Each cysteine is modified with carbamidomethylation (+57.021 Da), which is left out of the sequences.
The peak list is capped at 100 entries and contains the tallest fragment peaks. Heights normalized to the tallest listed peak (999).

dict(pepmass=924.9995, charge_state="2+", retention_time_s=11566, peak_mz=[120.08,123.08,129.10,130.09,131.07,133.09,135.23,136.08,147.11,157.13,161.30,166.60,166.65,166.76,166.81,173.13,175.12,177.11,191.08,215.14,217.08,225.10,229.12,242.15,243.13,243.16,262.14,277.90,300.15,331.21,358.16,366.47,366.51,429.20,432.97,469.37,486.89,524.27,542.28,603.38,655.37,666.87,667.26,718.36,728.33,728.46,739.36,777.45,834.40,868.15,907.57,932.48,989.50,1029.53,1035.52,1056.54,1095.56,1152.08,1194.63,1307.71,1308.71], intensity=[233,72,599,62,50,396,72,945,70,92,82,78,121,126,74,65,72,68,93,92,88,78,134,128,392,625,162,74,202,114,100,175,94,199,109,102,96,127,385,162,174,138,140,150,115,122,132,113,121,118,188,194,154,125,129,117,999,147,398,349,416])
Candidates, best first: {"ADIQ(+0.98)LLVYTIDDLIDK": "99%"}
Molecular formula: C84H137N17O29
Theoretical neutral mass: 1847.9768 Da
Matched intensity: 46%
Bond coverage: 8 of 15
What each peak is: y1-H2O (129.10) | y1-NH3 (130.09) | immonium Y (136.08) | y1 (147.11) | y2 (262.14) | b3 (300.15) | int. DIQ(+0.98) (358.16) | b4 (429.20) | b5-H2O (524.27) | b5 (542.28) | b6 (655.37) | y6 (718.36) | y9 (1095.56) | y10 (1194.63) | y11 (1307.71) | y11 M+1 (1308.71)

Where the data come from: Material from Homo sapiens was analysed. Recorded for this sample: run type: fraction series; strain: HEK293; material: cells; dose: 25 µg peptide; fraction: 01. Peptides were produced with trypsin as the protease. Fragmentation mode: HCD.